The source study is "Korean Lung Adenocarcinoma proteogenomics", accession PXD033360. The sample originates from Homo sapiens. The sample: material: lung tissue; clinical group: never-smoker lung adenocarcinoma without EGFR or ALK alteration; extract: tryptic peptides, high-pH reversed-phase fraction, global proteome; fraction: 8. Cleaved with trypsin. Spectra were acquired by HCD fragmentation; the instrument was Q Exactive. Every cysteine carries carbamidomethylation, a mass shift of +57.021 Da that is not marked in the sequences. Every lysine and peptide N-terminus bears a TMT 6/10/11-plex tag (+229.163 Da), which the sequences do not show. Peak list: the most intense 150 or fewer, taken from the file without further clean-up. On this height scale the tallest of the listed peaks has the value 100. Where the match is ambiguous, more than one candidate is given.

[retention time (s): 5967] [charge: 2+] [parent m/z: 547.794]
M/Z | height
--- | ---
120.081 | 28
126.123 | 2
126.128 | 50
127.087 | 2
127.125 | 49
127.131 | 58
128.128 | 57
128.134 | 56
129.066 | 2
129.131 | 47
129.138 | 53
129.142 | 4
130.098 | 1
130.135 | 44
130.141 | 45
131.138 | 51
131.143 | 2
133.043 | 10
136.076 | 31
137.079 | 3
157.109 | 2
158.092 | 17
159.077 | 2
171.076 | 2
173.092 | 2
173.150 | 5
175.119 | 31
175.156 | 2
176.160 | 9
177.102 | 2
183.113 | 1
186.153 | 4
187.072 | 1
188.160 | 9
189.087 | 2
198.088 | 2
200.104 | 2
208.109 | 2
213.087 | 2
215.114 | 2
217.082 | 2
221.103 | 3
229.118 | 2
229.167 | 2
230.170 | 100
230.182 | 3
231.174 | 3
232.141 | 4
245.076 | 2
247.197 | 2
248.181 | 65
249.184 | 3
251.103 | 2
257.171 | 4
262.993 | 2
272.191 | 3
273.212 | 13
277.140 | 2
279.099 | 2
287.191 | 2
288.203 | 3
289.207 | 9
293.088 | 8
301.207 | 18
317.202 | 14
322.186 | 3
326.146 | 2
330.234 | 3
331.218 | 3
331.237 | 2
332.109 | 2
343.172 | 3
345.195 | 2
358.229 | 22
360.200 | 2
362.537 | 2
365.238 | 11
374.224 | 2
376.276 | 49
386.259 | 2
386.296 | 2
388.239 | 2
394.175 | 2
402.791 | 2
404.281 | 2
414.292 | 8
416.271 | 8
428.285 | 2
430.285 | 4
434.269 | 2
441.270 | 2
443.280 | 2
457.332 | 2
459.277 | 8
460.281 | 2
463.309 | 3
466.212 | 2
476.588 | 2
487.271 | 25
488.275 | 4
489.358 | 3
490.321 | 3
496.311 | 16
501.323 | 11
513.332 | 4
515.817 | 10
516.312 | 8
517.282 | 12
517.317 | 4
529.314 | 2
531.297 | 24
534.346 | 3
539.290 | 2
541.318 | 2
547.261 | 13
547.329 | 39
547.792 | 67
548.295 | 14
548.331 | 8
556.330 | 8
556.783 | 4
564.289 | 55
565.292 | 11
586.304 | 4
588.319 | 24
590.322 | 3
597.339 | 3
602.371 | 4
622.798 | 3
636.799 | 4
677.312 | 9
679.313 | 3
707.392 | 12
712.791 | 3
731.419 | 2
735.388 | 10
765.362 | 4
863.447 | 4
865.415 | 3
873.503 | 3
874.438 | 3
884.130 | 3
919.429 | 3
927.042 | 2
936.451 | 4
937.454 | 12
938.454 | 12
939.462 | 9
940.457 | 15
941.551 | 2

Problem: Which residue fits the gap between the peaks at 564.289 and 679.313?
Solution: Delta = 115.024; match: aspartate (D) (residue mass 115.027).

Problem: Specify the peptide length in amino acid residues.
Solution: 8 amino acid residues.

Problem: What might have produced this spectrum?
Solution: SVDGFQGR, confident

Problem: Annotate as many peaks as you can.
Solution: 230.170 cleaved tag, 547.792 precursor++, 127.131 tag reporter, 128.128 tag reporter, 128.134 tag reporter, 564.289 y5, 129.138 tag reporter, 131.138 tag reporter, 126.128 tag reporter, 127.125 tag reporter, 129.131 tag reporter, 130.141 tag reporter, 130.135 tag reporter, 175.119 y1, 120.081 F immonium, 531.297 b3, 588.319 b4, 158.092 y1-NH3, 548.295 precursor++ isotope, 317.202 b1, 707.392 a5, 565.292 y5 isotope, 735.388 b5, 289.207 a1, 416.271 b2, 232.141 y2, 129.142 tag reporter, 863.447 b6, 231.174 cleaved tag isotope, 679.313 y6, 343.172 y3-NH3, 131.143 tag reporter, 157.109 y1-H2O, 360.200 y3, 126.123 tag reporter, 215.114 y2-NH3

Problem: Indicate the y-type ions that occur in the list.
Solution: y1, y2, y3, y5 and y6.